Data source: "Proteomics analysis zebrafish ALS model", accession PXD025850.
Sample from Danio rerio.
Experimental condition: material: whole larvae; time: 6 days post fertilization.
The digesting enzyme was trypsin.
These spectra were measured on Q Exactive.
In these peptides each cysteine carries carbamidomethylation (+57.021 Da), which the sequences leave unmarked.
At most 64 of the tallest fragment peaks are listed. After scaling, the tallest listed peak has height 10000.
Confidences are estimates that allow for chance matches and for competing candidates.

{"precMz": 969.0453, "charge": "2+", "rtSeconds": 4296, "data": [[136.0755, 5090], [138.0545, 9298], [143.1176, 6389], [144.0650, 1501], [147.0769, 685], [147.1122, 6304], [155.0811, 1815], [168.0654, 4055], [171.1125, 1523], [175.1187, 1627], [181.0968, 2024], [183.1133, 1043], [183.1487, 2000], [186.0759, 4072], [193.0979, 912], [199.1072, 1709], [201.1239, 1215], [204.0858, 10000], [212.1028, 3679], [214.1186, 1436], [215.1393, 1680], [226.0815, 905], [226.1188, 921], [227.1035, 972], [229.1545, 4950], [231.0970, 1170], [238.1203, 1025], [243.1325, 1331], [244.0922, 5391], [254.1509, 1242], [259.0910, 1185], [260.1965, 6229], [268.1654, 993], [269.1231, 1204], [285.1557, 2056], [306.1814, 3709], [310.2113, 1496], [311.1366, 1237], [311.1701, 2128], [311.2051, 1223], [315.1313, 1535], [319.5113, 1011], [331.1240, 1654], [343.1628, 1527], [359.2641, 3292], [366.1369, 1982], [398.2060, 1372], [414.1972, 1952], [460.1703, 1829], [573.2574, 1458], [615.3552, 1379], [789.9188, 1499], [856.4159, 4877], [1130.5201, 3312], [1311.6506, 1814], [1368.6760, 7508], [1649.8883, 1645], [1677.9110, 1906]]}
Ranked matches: {"AVNEAGASRPSVTAGPIVIK": 0.90}
PTMs: none; Formula: C84H145N25O27; Share of listed intensity explained: 36%; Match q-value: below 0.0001; Protein's organism: Danio rerio; Observed mass: 1936.076 Da; Order taken from the database: A1-V2, A5-R9, P10-A14, P16-I17
Annotated peaks:
1368.6760 → b15
143.1176 → a2
147.1122 → y1
260.1965 → y2
856.4159 → b9
359.2641 → y3
285.1557 → b3
414.1972 → b4
1677.9110 → b18
1311.6506 → b14
1649.8883 → a18
315.1313 → int. NEA
343.1628 → int. VNE
171.1125 → b2
789.9188 → b17^2
310.2113 → int. PIV
268.1654 → int. GPI
226.1188 → int. AGP